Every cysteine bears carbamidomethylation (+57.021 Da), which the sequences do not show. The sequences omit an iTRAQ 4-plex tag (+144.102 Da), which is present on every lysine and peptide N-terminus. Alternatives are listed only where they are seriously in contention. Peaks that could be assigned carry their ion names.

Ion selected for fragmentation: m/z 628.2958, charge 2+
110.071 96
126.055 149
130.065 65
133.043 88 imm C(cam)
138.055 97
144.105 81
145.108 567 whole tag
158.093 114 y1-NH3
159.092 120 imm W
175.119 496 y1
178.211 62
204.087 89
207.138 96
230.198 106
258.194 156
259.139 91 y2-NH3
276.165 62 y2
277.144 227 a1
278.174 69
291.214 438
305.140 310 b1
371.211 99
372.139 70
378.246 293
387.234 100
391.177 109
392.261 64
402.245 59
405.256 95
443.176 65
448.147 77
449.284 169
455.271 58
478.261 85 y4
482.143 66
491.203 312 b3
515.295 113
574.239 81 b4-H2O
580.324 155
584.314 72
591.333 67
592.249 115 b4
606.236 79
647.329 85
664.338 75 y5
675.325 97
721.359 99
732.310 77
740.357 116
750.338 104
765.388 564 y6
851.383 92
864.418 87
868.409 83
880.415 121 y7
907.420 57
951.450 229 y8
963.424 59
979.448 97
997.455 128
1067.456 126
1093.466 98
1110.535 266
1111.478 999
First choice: CADTWTTTR [near certain, 99%]
Mods: only the fixed ones | Precursor error: -1.1 ppm | Backbone bonds with an ion: 7 of 8 | Protein's organism: Mus musculus | Order taken from the database: none

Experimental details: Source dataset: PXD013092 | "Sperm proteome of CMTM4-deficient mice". Taxonomy: Mus musculus. Sample conditions: material: sperm; itraq mix: Cmtm4 knockout and wild type. The sample was digested using trypsin. Spectra were acquired on Q Exactive.